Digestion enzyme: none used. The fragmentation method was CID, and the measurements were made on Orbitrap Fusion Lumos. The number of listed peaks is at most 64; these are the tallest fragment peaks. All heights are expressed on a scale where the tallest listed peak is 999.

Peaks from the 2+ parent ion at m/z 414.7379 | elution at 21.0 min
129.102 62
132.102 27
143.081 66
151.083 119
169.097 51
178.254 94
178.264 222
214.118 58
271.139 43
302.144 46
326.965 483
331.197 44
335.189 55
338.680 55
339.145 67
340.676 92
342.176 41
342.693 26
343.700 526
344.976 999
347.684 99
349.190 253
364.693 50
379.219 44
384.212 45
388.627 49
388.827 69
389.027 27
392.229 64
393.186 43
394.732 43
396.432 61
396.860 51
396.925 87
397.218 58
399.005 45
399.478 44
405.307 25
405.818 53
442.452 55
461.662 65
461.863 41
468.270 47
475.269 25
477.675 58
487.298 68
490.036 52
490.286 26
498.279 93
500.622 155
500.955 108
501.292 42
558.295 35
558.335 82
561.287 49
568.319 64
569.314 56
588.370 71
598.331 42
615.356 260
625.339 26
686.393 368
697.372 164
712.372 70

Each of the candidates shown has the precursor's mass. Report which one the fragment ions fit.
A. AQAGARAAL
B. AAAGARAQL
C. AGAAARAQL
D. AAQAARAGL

Candidate B: AAAGARAQL. For the b and y ions, the match counts are 6 for A, 16 for B, 11 for C and 12 for D.

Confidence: 99%
Matched peaks:
y1: 132.10
b2: 143.08
b3: 214.12
b4: 271.14
y3: 331.20
y7-17(2+): 335.19
b8-17(2+): 340.68
b5: 342.18
y7(2+): 343.70
b8(2+): 349.19
y8(2+): 379.22
y4: 487.30
b6: 498.28
y5: 558.34
b7: 569.31
y6-17: 598.33
y6: 615.36
y7: 686.39
b8: 697.37